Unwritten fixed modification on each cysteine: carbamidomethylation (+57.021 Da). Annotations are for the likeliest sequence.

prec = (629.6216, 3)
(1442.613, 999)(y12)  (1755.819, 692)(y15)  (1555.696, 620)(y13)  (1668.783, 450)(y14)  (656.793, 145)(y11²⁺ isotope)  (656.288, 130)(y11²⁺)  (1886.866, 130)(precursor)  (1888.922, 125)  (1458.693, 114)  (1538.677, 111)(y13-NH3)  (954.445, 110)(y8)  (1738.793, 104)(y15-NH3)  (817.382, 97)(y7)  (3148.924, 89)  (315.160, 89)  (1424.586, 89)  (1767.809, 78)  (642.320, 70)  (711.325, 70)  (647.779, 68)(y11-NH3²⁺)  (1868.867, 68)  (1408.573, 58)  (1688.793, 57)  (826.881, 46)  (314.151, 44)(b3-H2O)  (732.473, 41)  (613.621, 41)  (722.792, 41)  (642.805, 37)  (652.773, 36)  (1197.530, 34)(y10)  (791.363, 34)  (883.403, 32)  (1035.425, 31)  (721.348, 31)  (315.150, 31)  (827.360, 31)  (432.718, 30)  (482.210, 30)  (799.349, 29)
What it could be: {"MSLIMNENHSSFSYAR": "confident, 99%"}
Monoisotopic mass: 1885.8451 Da | Error: -1.1 ppm | Explained intensity: 72% | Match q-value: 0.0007

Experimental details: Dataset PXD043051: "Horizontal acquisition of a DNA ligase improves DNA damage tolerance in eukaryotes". Taxonomy: Adineta vaga. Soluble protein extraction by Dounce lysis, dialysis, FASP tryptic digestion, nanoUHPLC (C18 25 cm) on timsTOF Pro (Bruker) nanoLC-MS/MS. Recorded for this sample: material: whole animal soluble protein extract. Digestion was done with trypsin. The peptides were measured on timsTOF Pro.